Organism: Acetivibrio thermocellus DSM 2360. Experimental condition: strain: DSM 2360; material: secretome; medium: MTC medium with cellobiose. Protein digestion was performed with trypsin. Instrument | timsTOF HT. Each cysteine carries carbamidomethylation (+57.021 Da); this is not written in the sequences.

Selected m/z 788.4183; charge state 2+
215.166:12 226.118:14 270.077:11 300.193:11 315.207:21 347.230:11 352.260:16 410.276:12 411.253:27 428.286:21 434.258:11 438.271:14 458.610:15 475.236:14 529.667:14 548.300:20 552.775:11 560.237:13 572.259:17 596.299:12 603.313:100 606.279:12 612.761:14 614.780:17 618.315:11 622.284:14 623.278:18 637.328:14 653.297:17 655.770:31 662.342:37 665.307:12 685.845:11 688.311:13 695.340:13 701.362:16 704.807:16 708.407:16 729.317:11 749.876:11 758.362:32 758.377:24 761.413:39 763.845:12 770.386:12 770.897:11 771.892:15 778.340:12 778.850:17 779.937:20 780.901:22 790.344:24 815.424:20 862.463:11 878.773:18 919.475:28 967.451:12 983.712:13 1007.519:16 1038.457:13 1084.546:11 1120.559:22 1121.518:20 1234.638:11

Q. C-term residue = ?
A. It is lysine (K).

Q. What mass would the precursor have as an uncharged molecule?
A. It comes to 1574.822 Da, via (m/z − 1.00728) × 2.

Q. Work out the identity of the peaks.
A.
347.23	y3
434.26	y4
548.30	y5
662.34	y6
761.41	y7
862.46	y8
919.48	y9
1120.56	y11
815.42	b9
701.36	y14-H2O 2+
226.12	b3-H2O
438.27	b5-H2O
300.19	int. SVL

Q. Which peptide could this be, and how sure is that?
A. VGSVLNSGTVNNSSIK
Probability: 99%

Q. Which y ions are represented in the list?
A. y3, y4, y5, y6, y7, y8, y9 and y11.

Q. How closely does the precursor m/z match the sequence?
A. Theoretical m/z 788.4205; mass error -2.8 ppm.